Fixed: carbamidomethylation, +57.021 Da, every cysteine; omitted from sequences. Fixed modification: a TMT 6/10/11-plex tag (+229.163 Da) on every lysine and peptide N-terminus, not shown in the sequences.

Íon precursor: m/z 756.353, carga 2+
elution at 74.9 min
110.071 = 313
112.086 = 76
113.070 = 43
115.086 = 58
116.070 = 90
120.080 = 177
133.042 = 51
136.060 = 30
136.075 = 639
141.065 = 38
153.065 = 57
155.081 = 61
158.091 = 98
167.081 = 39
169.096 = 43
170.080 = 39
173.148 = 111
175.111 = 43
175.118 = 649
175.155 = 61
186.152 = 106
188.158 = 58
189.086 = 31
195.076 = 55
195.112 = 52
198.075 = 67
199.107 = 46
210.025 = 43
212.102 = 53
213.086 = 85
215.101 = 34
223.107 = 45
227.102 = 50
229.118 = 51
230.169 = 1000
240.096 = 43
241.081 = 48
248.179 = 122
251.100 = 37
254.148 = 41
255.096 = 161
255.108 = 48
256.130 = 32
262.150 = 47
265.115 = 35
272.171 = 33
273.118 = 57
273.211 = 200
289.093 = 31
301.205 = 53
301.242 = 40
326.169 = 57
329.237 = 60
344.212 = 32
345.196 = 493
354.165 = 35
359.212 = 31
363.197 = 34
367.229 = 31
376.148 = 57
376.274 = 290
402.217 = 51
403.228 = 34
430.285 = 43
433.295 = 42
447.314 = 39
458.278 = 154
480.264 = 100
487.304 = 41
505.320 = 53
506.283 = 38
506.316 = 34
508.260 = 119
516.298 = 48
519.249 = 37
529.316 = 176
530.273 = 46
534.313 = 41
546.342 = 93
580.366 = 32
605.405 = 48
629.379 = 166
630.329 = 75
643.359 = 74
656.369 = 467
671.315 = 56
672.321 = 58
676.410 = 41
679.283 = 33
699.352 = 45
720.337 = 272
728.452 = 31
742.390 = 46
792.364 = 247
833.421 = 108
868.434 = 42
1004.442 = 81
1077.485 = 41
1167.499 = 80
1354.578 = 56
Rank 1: DYPN[Deamidated]ICAGTDR - firm
Molecular formula: C60[13C]4H99N16[15N]O23S; Share of listed intensity explained: 43%; Backbone bonds with an ion: 6 of 10; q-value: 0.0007; Observed mass: 1510.691 Da; Residues whose order the peaks leave open: P3-N4, A7-D10
Peak labels: cleaved tag = 230.17 | y1 = 175.12 | Y immonium = 136.08 | b1 = 345.20 | b4 = 720.34 | y7 = 792.36 | b2 = 508.26 | b5 = 833.42 | a2 = 480.26 | y1-NH3 = 158.09 | y9 = 1004.44 | y10 = 1167.50 | R-NH3 immonium = 112.09 | int. PN[Deamidated]I = 326.17 | y2-NH3 = 273.12 | int. YPN[Deamidated] = 376.15 | C(cam) immonium = 133.04 | y5 = 519.25 | y6 = 679.28 | int. CAG = 289.09

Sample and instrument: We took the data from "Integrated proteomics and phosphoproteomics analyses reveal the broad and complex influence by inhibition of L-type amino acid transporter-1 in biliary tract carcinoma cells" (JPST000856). Sample: Homo sapiens. Conditions of this sample: strain: HuCCT1; material: biliary tract cancer cells; extract: whole proteome. Protein cleavage by trypsin. MS instrument: Q Exactive.